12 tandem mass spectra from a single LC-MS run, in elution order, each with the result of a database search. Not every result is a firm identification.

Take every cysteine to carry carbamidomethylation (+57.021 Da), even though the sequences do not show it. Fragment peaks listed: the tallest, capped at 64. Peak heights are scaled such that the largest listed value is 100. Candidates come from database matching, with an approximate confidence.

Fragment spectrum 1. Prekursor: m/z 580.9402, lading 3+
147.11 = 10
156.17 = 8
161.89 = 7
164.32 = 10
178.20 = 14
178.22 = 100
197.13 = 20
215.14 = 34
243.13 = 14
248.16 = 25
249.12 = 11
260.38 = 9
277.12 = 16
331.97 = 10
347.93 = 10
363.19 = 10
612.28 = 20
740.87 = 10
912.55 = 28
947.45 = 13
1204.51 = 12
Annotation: 147.11: y1, 248.16: y2, 363.19: y3, 947.45: y7, 243.13: b2, 215.14: a2
Ranking:
1. ELFESSTNNNK(gg)DTK (90%)
Theoretical neutral mass: 1739.7962 Da | Share of listed intensity explained: 27% | Protein: Unconventional myosin-VI (MYO6, Q9UM54) | Organism: Homo sapiens

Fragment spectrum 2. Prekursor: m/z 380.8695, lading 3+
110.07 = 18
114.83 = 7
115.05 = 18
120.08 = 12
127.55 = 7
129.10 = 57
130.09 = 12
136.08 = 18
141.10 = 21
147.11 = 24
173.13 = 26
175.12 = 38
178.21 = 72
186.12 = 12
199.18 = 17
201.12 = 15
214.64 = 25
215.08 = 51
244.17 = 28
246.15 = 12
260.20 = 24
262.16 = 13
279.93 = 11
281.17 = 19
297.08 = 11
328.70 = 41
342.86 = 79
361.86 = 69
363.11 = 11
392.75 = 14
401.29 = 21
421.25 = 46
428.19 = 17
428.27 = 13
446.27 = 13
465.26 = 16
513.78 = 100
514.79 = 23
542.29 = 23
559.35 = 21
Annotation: -
Ranking: none found

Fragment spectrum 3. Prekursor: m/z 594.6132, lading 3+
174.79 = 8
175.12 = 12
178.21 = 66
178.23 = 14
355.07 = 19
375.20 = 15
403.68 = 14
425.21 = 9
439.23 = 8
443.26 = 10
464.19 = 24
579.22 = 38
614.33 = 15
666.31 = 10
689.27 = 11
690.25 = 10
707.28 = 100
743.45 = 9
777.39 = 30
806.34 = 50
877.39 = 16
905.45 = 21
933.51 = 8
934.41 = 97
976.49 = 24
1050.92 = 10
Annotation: -
Ranking: unassigned

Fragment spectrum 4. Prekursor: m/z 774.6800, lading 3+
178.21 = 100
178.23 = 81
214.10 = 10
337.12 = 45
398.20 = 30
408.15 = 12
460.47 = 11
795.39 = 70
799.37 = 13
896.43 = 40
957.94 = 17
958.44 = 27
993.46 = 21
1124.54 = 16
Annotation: -
Ranking: unidentified

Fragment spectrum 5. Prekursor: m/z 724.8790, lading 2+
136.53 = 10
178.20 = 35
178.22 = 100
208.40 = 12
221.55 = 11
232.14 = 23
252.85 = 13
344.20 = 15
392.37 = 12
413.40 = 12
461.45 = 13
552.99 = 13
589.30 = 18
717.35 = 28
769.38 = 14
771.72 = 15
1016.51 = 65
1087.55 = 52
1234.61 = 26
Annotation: -
Ranking: no reliable match

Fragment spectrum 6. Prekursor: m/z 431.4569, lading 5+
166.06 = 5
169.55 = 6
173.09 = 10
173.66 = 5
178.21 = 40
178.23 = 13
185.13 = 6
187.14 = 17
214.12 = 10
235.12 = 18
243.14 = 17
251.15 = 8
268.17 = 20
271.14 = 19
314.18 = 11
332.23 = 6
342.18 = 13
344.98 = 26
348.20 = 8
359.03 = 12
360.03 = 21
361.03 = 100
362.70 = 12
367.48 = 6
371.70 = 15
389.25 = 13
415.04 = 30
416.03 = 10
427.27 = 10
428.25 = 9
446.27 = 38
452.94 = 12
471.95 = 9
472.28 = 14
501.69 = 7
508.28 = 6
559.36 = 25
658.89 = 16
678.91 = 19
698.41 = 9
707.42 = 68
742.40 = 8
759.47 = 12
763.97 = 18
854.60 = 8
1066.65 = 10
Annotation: -
Ranking: none found

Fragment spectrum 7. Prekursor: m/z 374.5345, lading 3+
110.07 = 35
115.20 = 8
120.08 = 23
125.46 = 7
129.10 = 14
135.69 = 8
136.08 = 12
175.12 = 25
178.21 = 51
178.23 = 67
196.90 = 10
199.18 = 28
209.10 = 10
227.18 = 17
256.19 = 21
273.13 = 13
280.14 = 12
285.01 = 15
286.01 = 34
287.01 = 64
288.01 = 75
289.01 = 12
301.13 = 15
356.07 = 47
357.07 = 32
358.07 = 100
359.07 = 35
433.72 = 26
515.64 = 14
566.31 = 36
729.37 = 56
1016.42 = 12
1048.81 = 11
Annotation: -
Ranking: unidentified

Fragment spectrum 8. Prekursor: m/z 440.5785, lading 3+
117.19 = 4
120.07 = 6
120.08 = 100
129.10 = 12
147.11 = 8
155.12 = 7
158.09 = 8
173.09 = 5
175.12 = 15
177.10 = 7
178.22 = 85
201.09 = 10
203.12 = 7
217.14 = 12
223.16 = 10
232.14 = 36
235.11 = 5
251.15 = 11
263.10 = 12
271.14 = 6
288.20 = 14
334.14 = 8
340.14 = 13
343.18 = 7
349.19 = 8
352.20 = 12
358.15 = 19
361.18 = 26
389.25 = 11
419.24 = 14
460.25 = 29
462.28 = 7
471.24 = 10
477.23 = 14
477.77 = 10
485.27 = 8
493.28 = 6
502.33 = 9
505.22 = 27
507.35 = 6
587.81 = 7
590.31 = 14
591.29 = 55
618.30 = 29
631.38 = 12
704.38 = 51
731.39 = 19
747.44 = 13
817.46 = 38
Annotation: 147.11: y1, 389.25: y2, 502.33: y3, 631.38: y4, 263.10: b2, 334.14: b3, 129.10: y1-H2O, 235.11: a2, 120.08: Imm-F
Ranking:
1. FDAELLEIK(gg)K (85%)
Theoretical neutral mass: 1318.7133 Da | Share of listed intensity explained: 21% | Protein: RWD domain-containing protein 1 (RWDD1, Q9H446) | Organism: Homo sapiens
Further peaks fit a co-eluting peptide: FGYHIIMVEGR [z=3] - 175.12: y1, 232.14: y2, 361.18: y3, 460.25: y4, 505.22: b4, 591.29: y5, 618.30: b5, 704.38: y6, 731.39: b6, 817.46: y7

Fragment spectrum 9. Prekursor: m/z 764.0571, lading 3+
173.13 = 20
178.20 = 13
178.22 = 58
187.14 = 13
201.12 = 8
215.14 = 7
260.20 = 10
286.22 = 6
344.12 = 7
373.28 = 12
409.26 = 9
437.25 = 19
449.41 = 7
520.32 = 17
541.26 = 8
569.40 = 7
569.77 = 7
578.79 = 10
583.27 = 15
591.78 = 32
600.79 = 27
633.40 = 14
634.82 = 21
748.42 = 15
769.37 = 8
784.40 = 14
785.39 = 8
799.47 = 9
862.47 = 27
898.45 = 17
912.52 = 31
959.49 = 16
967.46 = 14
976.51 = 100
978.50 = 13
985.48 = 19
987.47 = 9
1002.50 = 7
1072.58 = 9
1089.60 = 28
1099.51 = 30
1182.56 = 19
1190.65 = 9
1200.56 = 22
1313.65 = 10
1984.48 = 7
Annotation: -
Ranking: not identified

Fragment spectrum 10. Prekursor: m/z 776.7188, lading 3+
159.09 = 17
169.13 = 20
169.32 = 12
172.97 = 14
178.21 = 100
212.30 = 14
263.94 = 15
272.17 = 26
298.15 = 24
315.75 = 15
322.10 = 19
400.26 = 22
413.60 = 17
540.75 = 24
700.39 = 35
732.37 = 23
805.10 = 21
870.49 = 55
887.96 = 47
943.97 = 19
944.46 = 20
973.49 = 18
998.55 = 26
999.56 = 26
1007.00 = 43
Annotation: -
Ranking: no reliable match

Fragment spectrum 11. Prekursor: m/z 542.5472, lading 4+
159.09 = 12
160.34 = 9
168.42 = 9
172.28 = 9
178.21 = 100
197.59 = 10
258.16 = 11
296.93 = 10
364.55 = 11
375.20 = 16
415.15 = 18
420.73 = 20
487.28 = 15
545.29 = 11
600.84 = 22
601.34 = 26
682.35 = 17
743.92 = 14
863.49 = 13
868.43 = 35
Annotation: -
Ranking: no reliable match

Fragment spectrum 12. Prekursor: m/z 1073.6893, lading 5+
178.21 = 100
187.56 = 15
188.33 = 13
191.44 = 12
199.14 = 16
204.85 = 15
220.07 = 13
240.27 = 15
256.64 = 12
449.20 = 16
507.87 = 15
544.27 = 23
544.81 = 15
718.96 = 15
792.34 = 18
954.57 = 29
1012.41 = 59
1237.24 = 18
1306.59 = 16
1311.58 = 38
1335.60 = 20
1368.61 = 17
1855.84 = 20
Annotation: -
Ranking: unassigned

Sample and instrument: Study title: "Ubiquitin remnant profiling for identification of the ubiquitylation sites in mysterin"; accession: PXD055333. Sample: Homo sapiens. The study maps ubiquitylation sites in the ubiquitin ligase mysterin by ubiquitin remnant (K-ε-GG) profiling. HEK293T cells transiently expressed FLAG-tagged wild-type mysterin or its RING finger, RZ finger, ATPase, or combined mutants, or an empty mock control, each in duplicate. Conditions of this sample: strain: HEK293T; material: cells; extract: K-ε-GG ubiquitin remnant peptide enrichment. Proteolysis: trypsin. Note that the data were acquired on Orbitrap Fusion Lumos with HCD fragmentation.